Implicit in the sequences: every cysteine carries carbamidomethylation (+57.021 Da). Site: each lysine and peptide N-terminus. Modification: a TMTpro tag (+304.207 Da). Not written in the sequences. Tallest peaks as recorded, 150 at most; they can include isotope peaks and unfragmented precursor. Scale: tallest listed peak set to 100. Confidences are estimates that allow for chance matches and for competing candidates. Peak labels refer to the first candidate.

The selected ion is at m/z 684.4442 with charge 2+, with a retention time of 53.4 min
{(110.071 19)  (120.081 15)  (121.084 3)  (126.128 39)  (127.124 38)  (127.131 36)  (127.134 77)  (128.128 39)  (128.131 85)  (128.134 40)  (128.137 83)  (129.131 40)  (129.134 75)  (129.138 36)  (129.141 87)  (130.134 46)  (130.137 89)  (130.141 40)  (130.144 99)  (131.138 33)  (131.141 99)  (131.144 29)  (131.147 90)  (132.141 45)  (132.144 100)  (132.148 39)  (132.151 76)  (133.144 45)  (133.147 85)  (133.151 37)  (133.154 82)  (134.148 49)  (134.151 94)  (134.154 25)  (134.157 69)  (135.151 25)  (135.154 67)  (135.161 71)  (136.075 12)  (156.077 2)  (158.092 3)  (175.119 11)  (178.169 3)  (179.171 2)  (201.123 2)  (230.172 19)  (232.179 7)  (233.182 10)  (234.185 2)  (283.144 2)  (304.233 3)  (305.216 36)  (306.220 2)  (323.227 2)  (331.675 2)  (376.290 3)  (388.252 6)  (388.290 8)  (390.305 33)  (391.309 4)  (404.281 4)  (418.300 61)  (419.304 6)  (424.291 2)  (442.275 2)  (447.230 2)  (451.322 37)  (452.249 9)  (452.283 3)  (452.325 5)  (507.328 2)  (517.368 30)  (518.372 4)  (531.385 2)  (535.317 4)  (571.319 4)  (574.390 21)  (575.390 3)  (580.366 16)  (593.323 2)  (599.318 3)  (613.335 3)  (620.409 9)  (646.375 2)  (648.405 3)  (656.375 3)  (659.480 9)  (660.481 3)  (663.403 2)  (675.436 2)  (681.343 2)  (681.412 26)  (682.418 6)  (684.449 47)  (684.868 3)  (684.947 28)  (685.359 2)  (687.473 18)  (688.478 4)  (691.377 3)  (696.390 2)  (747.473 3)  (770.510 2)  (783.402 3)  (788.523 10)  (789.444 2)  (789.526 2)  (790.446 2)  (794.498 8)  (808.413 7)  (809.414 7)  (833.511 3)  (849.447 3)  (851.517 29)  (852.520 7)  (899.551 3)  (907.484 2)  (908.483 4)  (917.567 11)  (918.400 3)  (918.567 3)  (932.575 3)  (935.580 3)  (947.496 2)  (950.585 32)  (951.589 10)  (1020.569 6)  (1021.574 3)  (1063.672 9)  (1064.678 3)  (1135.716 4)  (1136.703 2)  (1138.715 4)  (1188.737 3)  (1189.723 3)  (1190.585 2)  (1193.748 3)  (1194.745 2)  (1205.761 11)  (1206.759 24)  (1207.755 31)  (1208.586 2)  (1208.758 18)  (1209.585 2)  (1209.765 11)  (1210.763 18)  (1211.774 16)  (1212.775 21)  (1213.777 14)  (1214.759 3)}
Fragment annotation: 451.32 y1; 580.37 y2; 681.41 y3; 794.50 y4; 851.52 y5; 950.59 y6; 418.30 b1; 517.37 b2; 574.39 b3; 687.47 b4; 788.52 b5; 917.57 b6; 663.40 y3-H2O; 833.51 y5-H2O; 932.58 y6-H2O; 770.51 b5-H2O; 899.55 b6-H2O; 390.31 a1; 659.48 a4; 675.44 parent-H2O++; 305.22 cleaved tag; 126.13 reporter; 127.12 reporter; 127.13 reporter; 127.13 reporter; 128.13 reporter; 128.13 reporter; 128.13 reporter; 128.14 reporter; 129.13 reporter; 129.13 reporter; 129.14 reporter; 129.14 reporter; 130.13 reporter; 130.14 reporter; 130.14 reporter; 130.14 reporter; 131.14 reporter; 131.14 reporter; 131.14 reporter; 131.15 reporter; 132.14 reporter; 132.14 reporter; 132.15 reporter; 132.15 reporter; 133.14 reporter; 133.15 reporter; 133.15 reporter; 133.15 reporter; 134.15 reporter; 134.15 reporter; 134.15 reporter; 134.16 reporter; 135.15 reporter; 135.15 reporter; 135.16 reporter; 306.22 cleaved tag M+1; 391.31 a1 M+1; 419.30 b1 M+1; 452.33 y1 M+1; 518.37 b2 M+1; 575.39 b3 M+1; 660.48 a4 M+1; 682.42 y3 M+1; 688.48 b4 M+1; 789.53 b5 M+1; 852.52 y5 M+1; 918.57 b6 M+1; 951.59 y6 M+1
Interpretation: IVGLTEK
P(correct): 0.85
Other possibilities: LVGLTEK (confidence 0.10)
Formula: C50[13C]14H112N10[15N]4O17
Theoretical neutral mass: 1366.8681 Da
Error: +4.2 ppm
Explained intensity: 83%
Precursor neutral mass: 1366.874 Da
Residues whose order the peaks leave open: none

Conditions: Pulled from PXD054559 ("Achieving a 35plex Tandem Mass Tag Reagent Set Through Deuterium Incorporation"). The sample was prepared from Homo sapiens. Recorded for this sample: material: cells. Proteins were cut into peptides with trypsin. Fragmentation | HCD.